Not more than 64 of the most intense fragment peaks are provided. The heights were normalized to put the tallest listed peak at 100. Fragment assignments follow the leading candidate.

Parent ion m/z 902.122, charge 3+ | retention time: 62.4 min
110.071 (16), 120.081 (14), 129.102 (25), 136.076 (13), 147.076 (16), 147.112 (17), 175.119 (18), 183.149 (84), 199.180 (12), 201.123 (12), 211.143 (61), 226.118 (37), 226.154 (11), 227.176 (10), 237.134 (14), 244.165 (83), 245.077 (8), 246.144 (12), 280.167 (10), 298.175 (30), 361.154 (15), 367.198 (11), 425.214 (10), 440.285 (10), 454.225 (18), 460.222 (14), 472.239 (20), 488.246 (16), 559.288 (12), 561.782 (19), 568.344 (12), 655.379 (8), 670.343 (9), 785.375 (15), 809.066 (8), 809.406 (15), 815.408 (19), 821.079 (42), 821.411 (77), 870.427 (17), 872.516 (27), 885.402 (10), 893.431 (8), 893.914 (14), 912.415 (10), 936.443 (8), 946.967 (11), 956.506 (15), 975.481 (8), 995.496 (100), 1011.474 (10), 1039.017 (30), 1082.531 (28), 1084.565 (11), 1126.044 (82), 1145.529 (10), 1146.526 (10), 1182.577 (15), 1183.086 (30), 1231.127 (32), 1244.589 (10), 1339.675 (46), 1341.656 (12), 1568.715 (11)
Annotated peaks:
- y1, 147.112
- y2, 244.165
- y4, 440.285
- y6, 655.379
- y12, 1339.675
- y12++, 670.343
- y17++, 946.967
- y18++, 995.496
- y19++, 1039.017
- y20++, 1082.531
- y21++, 1126.044
- y22++, 1182.577
- y23++, 1231.127
- y23+++, 821.079
- y1-H2O, 129.102
- y2-H2O, 226.154
- b3-H2O, 226.118
- int PLS-H2O, 280.167
- int PLS, 298.175
- int PPAT, 367.198
- int PLSSS, 472.239
- H immonium, 110.071
- F immonium, 120.081
- y23+++ isotope, 821.411
- y22++ isotope, 1183.086
Proposed peptide: GSVPLSSSPPATHFPDETEITNPVPK - 90%
Modified residues: none | Molecular formula: C120H186N30O41 | Monoisotopic mass: 2703.3392 Da | Matched intensity: 56% | Bond coverage: 12 of 25 | Protein: DNA topoisomerase 2-alpha (TOP2A, P11388) | Position in protein: 1386-1411 | Organism: Homo sapiens

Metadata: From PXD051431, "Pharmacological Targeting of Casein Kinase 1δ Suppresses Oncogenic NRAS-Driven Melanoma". Biological source: Homo sapiens. The study asks how oncogenic NRAS Q61 mutants are stabilised in melanoma and identifies CK1δ and the deubiquitinase USP46 as regulators. Tandem affinity purification coupled to mass spectrometry was used to find interactors of FLAG-S-tagged NRAS Q61R and USP46, compared with an empty vector control, in melanoma cells. Conditions of this sample: material: cells; treatment: bait: FLAG-S-USP46; extract: tandem affinity purification (anti-FLAG then S-protein). Enzymatic digestion was performed using trypsin. Precursors were fragmented using HCD; instrument: Q Exactive.